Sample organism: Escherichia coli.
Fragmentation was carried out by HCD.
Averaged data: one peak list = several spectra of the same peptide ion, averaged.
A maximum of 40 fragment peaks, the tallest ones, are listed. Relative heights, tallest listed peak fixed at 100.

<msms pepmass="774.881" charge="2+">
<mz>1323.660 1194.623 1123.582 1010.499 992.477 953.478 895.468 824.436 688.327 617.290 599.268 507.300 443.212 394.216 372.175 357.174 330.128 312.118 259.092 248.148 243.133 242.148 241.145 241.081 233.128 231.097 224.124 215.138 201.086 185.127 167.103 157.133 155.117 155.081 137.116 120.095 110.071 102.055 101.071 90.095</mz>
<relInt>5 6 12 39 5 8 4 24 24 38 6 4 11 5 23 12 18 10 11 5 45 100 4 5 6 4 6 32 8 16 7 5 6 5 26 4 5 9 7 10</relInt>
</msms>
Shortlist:
  IEEALGEK(deam)APYNGR(cit)	highly likely, 90%
Calculated mass: 1547.7468 Da
Share of listed intensity explained: 42%
From protein: Enolase (eno, P0A6P9)
Annotation: 102.06: immonium E; 215.14: a(2); 233.13: y(2); 242.15: int. ALG; 243.13: b(2); 330.13: y(3)-NH3; 372.18: b(3); 443.21: b(4)